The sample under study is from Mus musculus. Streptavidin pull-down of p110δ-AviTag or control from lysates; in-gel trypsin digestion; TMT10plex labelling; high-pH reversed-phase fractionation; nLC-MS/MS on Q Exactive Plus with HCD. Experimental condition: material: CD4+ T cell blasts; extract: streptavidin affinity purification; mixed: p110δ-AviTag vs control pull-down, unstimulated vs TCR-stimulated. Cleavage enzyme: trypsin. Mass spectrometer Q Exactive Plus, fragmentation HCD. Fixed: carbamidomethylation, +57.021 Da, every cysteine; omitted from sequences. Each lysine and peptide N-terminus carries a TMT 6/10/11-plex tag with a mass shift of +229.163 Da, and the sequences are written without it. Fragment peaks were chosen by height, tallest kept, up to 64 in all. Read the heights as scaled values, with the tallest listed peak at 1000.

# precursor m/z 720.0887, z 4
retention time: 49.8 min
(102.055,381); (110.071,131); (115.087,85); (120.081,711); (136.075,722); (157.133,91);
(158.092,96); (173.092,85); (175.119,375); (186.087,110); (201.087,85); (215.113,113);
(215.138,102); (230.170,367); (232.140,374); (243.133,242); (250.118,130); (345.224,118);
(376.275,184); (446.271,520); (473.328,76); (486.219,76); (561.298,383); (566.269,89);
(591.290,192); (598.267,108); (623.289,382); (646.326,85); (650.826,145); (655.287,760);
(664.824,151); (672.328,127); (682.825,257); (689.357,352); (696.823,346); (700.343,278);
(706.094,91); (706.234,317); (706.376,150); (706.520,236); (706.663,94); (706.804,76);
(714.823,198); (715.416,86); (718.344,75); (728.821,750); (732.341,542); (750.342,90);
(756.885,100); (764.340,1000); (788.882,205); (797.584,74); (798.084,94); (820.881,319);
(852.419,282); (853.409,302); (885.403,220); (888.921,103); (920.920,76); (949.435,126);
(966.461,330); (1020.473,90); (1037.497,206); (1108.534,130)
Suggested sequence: QM(+15.99)REM(+15.99)EENFALEAANYQDTIGR
P(correct): 99%
Close rivals: none in contention
Monoisotopic mass: 2876.3272 Da | Error: -0.5 ppm | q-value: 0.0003 | Protein's organism: Mus musculus | Order taken from the database: Q1-E7
Peak assignments: y1 175.119 | y2 232.140 | y3 345.224 | y4 446.271 | y5 561.298 | y6 689.357 | y7 852.419 | y8 966.461 | y9 1037.497 | y10 1108.534 | b7++ 598.267 | b8++ 655.287 | b9++ 728.821 | b10++ 764.340 | b11++ 820.881 | b12++ 885.403 | b13++ 920.920 | y1-NH3 158.092 | y2-NH3 215.113 | y6-NH3 672.328 | y8-NH3 949.435 | y9-NH3 1020.473 | internal EA-CO 173.092 | internal AN 186.087 | internal EA 201.087 | internal TI 215.138 | internal LE 243.133 | E immonium 102.055 | F immonium 120.081 | Y immonium 136.075 | intact tag 230.170